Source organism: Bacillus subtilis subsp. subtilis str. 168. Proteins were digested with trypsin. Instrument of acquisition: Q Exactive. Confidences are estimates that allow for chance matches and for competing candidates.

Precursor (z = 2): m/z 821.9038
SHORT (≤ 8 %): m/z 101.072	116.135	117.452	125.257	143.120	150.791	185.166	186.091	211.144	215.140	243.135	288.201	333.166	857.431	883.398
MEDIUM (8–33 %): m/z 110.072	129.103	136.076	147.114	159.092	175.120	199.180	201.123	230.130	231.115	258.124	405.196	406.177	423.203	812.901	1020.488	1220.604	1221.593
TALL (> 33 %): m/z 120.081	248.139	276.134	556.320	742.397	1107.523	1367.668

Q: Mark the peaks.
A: a1 (101.072), imm. F (120.081), imm. Y (136.076), imm. W (159.092), y1 (175.120), int(LS) (201.123), a2 (248.139), b2-H2O (258.124), b2 (276.134), y2 (288.201), b3-H2O (405.196), b3-NH3 (406.177), b3 (423.203), y5 (556.320), y6 (742.397), p-H2O^2 (812.901), y7 (857.431), b7-H2O (883.398), y8 (1020.488), y9 (1107.523), y10 (1220.604), y11 (1367.668)

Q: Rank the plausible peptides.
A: QFFLSYDWPGNIR
Match confidence: 99%

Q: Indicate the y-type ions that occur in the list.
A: y1, y2, y5, y6, y7, y8, y9, y10 and y11.